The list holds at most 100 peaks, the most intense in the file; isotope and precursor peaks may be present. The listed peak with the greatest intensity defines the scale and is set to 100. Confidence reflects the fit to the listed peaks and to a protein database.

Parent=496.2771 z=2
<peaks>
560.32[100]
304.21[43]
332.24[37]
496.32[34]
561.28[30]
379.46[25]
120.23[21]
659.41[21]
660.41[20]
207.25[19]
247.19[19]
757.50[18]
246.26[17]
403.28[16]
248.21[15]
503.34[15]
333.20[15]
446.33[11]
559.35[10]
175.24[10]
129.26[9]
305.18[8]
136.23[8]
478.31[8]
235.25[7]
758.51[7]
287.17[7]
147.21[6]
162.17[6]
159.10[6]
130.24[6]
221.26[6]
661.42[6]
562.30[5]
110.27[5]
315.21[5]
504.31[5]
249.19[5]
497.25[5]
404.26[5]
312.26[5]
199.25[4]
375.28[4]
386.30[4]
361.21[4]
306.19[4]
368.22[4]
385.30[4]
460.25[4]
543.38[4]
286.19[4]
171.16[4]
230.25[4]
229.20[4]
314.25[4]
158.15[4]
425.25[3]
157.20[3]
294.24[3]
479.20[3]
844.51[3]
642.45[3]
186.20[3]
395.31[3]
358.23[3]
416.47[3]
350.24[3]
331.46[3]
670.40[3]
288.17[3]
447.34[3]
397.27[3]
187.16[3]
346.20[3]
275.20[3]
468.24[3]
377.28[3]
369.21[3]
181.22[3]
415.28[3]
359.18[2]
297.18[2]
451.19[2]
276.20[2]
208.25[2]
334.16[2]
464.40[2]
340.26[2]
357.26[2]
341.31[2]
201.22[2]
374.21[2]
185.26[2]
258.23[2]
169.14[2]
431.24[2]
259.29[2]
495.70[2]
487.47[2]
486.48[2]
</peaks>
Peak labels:
304.21,a3
332.24,b3
379.46,y7^2
659.41,b6
660.41,y6
207.25,a2
757.50,y7
333.20,y3
446.33,y4
559.35,y5
758.51,y7+i
147.21,y1
661.42,y6+i
314.25,b3-H2O
844.51,y8
642.45,y6-H2O
447.34,y4+i
415.28,b4-H2O
276.20,y2
258.23,y2-H2O
Best candidate: FSPTLLGEK
Estimated confidence: confident
Other possibilities: -
Calculated monoisotopic mass: 990.5386 Da; Error: +1.1 ppm; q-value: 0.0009; From protein: ATP-dependent DEAD/H RNA helicase, putative (Tb11.02.4920, Q384W4); Measured neutral mass: 990.540 Da; Order taken from the database: none

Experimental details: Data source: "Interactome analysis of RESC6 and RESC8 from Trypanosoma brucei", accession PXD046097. Sample: Trypanosoma brucei. Conditions of this sample: strain: procyclic form 29-13; material: mitochondrial extract; extract: streptavidin pulldown of biotinylated proteins; genotype: RESC6-TurboID, RESC14 RNAi. The protease here was trypsin. The fragmentation method was HCD, and the measurements were made on Orbitrap Fusion Lumos. The fragment scans are low resolution (about ±0.5 m/z).